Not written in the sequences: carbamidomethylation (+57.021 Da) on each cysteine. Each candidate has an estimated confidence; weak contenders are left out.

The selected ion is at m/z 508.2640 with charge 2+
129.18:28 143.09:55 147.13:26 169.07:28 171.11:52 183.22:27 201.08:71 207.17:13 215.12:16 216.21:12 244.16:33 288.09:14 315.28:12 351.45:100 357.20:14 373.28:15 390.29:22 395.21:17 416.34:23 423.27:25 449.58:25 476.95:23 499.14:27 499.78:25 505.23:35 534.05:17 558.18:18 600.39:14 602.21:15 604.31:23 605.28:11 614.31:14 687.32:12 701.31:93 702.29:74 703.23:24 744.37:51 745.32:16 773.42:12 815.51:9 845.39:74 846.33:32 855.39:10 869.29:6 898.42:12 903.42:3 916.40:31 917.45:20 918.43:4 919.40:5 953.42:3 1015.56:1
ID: VATGEQWPK
How sure: 0.99
Modified residues: none; Precursor error: +0.0 ppm; Share of listed intensity explained: 39%; Cleavages seen: 6 of 8; Protein match: Voltage-dependent L-type calcium channel subunit alpha (cacna1sb, Q6RKB0); Position in protein: 1344-1352; Organism: Danio rerio
Ions assigned: 129.18: y1-H2O+, 143.09: a2+, 147.13: y1+, 171.11: b2+, 244.16: y2+ or a3+, 423.27: y7++, 499.14: precursor-H2O++, 558.18: y4+, 687.32: y5+, 744.37: y6+, 745.32: y6+ iso1, 845.39: y7+, 846.33: y7+ iso1, 869.29: b8+, 898.42: y8-H2O+, 916.40: y8+, 917.45: y8+ iso1

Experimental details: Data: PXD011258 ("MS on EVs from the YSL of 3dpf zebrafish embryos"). Derived from Danio rerio. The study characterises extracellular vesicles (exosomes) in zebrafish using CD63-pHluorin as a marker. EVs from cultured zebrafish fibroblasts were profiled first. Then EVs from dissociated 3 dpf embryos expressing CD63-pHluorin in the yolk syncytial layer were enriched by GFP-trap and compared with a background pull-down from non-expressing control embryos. Sample conditions: material: extracellular vesicles. Protein cleavage by trypsin. Fragmentation: HCD; instrument: LTQ Orbitrap. MS2 resolution: low (0.5 m/z tolerance).